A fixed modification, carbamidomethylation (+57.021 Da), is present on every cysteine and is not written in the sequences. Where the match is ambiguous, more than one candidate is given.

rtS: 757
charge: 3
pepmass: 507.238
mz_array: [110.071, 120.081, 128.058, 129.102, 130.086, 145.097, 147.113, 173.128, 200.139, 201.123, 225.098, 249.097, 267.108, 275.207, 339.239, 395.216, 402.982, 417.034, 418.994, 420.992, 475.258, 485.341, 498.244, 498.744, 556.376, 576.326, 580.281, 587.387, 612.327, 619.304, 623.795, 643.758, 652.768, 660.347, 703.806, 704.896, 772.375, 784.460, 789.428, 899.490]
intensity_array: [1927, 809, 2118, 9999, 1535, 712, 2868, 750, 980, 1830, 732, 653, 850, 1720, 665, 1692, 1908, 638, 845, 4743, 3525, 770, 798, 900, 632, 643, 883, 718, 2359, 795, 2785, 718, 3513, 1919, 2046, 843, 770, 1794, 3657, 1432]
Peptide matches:
  ICSHESTELKCR, very likely
Modified residues: only the fixed ones
Protein: S-formylglutathione hydrolase (A0A7M7Q0H1)
Position in protein: 19-30
Precursor neutral mass: 1518.692 Da
Order not shown by the fragments: H4-E8, L9-R12
Annotated peaks: imm H = 110.071 | y_4 = 576.326 | y_9^2 = 580.281 | y_10^2 = 623.795 | y_11^2 = 703.806

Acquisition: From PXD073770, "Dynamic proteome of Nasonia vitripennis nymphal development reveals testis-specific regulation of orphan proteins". In terms of species, the sample is from Nasonia vitripennis. The digesting enzyme was trypsin. The instrument was Q Exactive HF.